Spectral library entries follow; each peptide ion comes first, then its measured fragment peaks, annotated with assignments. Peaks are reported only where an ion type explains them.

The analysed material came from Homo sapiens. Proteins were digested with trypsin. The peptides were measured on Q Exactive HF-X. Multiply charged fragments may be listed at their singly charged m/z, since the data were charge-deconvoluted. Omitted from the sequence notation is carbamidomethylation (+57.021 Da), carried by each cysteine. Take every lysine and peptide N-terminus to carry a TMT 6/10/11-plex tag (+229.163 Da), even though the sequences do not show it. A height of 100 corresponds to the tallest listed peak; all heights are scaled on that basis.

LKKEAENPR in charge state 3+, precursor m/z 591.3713
112.087|2 Imm-R-17
175.119|5 y1
230.171|11 cleaved tag
255.146|4 y2-17
272.172|5 y2
343.255|2 b1
369.189|2 y3-17
386.215|5 y3
586.296|3 y5
1186.815|5 b4
1358.901|5 a6
1386.896|7 b6
1429.857|2 y8
1472.945|4 a7
1500.938|15 b7
1772.104|100 precursor
Confidence: 99%

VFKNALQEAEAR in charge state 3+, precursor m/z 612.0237
102.055|8 Imm-E
120.081|16 Imm-F
158.093|8 y1-17
175.119|27 y1
229.130|5 y2-17
230.171|100 cleaved tag
246.157|31 y2
301.245|12 a1
329.240|13 b1
446.236|8 y4
990.653|11 a5
1018.648|19 b5
1131.731|15 b6
Confidence: 99%